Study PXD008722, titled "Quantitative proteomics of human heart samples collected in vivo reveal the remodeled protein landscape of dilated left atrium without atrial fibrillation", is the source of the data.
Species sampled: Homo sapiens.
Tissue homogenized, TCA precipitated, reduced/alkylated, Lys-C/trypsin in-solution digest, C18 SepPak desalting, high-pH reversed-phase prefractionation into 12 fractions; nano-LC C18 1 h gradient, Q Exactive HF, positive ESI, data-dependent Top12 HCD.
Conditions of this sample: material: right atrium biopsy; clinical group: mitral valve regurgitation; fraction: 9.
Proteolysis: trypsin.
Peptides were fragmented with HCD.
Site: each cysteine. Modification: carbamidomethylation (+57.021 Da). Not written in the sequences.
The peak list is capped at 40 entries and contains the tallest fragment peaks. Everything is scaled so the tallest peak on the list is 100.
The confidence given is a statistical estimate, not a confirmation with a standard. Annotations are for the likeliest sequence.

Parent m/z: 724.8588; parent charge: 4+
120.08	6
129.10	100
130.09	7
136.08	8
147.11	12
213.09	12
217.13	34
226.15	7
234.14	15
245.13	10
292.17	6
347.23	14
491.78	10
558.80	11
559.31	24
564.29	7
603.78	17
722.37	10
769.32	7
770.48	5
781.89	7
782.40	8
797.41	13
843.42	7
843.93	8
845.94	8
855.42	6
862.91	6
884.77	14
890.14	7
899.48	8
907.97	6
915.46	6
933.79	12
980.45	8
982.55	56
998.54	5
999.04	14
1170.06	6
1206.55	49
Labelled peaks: 147.11 is y1, 234.14 is y2, 347.23 is y3, 559.31 is y5, 722.37 is y6, 980.45 is y8, 1206.55 is y10, 603.78 is y10²⁺, 862.91 is y14²⁺, 884.77 is y22³⁺, 933.79 is y23³⁺, 245.13 is b2, 769.32 is b7, 781.89 is b13²⁺, 845.94 is b14²⁺, 564.29 is b14³⁺, 129.10 is y1-H2O, 130.09 is y1-NH3, 217.13 is a2, 213.09 is internal-PD, 226.15 is internal-KP, 292.17 is internal-YK, 120.08 is Imm-F, 136.08 is Imm-Y
Candidate: PFGNTHN[Deamidated]KFKLNYKPEEEYPDLSK, probability 55%; else PFGN[Deamidated]THNKFKLNYKPEEEYPDLSK, probability 40%
Positional isomers that this scan does not fully resolve.
Protein: Creatine kinase M-type (CKM, P06732); Species: Homo sapiens